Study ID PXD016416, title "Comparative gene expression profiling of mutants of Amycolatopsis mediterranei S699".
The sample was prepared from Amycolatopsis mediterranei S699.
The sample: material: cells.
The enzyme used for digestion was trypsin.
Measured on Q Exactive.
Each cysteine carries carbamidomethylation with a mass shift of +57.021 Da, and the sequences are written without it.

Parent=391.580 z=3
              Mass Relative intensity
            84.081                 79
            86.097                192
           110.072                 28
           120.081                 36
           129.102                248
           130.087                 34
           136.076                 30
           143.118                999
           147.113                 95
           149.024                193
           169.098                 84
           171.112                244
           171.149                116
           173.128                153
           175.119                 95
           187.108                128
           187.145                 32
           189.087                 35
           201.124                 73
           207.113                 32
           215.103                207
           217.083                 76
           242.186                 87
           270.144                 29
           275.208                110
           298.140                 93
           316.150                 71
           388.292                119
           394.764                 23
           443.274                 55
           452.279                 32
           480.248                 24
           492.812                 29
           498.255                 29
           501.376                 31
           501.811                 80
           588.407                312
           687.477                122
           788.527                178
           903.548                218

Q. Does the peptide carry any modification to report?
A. The answer is no.

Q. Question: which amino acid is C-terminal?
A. K, lysine.

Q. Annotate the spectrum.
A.
- immonium K-NH3, 84.081
- immonium L/I, 86.097
- y1-H2O, 129.102
- y1-NH3, 130.087
- a2, 143.118
- y1, 147.113
- internal VS-H2O, 169.098
- b2, 171.112
- internal TV-CO, 173.128
- internal VS, 187.108
- internal DT-CO, 189.087
- internal TV, 201.124
- internal VD, 215.103
- internal DT, 217.083
- a3, 242.186
- y2, 275.208
- internal VDT-H2O, 298.140
- internal VDT, 316.150
- y3, 388.292
- y7++, 394.764
- y8-H2O++, 443.274
- y8++, 452.279
- y9-H2O++, 492.812
- y4, 501.376
- y9++, 501.811
- y5, 588.407
- y6, 687.477
- y7, 788.527
- y8, 903.548

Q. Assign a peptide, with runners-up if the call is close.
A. AVVDTVSLLKK (prob. 99%)

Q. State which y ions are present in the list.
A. y1, y2, y3, y4, y5, y6, y7, y8 and y9.